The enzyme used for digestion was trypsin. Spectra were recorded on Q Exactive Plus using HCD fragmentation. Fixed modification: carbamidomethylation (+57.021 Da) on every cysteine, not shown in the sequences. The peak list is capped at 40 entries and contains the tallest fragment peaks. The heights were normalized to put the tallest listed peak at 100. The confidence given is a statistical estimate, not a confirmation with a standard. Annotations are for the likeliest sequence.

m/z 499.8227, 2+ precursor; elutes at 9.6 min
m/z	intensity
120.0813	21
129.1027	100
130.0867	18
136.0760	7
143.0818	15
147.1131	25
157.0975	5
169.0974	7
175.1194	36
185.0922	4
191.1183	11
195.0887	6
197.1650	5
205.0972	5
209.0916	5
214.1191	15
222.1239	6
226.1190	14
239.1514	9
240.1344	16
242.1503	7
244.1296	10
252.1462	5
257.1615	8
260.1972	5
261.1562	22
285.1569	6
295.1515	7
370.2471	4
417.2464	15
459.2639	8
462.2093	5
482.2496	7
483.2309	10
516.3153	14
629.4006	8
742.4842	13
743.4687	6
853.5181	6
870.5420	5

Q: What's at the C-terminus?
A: Arginine (R).

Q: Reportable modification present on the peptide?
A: No modifications to list.

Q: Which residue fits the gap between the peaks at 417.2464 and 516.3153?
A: Gap of 99.0689 observed, consistent with residue mass 99.0684 for valine (V).

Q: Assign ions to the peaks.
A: 175.1194 y1 +R; 417.2464 y3 +LE; 516.3153 y4 +V; 870.5420 y7 +ILQ; 853.5181 y7-NH3

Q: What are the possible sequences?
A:
1) KILQVLER, 0.85
2) QLKLLLDR, 0.10

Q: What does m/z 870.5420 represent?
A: m/z 870.5420 is due to y7, that is, the last 7 residues (ILQVLER), charge 1+.

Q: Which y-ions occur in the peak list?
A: y1, y3, y4 and y7.

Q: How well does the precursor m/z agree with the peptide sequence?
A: Calc. m/z 499.8215, error +2.4 ppm.